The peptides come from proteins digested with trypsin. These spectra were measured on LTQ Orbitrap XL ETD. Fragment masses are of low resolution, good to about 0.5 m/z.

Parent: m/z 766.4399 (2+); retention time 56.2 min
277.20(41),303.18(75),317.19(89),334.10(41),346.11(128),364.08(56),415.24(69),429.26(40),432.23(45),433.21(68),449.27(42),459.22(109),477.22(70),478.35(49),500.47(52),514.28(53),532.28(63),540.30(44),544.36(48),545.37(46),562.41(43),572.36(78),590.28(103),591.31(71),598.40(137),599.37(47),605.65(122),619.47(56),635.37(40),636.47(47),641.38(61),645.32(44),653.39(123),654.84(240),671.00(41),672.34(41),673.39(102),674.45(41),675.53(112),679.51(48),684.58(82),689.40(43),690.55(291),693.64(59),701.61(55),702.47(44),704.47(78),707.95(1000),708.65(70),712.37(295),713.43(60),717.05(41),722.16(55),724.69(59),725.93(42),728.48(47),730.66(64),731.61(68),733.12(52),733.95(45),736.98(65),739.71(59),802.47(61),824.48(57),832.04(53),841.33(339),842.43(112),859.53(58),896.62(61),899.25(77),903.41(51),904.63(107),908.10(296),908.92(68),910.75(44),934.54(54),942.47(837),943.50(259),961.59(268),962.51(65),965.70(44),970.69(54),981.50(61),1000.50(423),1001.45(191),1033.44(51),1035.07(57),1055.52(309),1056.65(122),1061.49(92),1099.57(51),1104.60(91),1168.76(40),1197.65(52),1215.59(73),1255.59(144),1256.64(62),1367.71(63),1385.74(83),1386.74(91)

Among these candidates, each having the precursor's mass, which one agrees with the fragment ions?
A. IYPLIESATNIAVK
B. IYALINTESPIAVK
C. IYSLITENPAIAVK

Choose C, IYSLITENPAIAVK.

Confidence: 0.99
Fragment ions: 942.47 is y9, 841.33 is y8, 1055.52 is y10, 712.37 is y7, 943.50 is y9 13C, 1255.59 is y12, 598.40 is y6, 346.11 is b3-H2O, 1056.65 is y10 13C, 842.43 is y8 13C, 459.22 is b4-H2O, 590.28 is b5, 673.39 is b6-H2O, 317.19 is y3, 1385.74 is b13, 572.36 is b5-H2O, 1215.59 is b11, 477.22 is b4, 1367.71 is b13-H2O, 1256.64 is y12 13C, 802.47 is b7-H2O, 713.43 is y7 13C, 824.48 is y8-NH3, 364.08 is b3, 934.54 is b8, 1197.65 is b11-H2O, 599.37 is y6 13C, 449.27 is a4, 277.20 is b2, 674.45 is b6-H2O 13C